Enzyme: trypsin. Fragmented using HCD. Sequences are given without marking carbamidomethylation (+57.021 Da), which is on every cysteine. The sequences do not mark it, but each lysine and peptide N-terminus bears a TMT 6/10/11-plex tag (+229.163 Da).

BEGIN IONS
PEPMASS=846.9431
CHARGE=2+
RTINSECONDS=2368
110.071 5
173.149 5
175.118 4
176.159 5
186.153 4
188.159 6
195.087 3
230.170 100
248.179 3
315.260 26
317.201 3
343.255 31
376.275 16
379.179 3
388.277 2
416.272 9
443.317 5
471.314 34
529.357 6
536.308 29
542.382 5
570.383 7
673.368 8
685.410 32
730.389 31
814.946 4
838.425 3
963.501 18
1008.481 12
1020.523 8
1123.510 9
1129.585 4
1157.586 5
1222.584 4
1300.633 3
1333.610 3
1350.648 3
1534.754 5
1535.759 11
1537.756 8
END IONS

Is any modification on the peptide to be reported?
No modification to report.

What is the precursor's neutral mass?
1691.872 Da, obtained as 2 × (m/z − 1.00728).

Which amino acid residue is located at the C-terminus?
Lysine, written K.

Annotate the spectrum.
immonium H (110.071); int(GH) (195.087); cleaved tag (230.170); a_1 (315.260); b_1 (343.255); y_1 (376.275); a_2 (443.317); b_2 (471.314); y_2 (536.308); b_3 (570.383); y_3 (673.368); b_4 (685.410); y_4 (730.389); precursor-NH3 2+ (838.425); b_6 (963.501); y_6 (1008.481); b_7 (1020.523); y_7 (1123.510); a_8 (1129.585); b_8 (1157.586); y_8 (1222.584); y_9-NH3 (1333.610)

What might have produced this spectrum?
IQVDYDGHCK, 99%

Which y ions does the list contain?
y1, y2, y3, y4, y6, y7 and y8.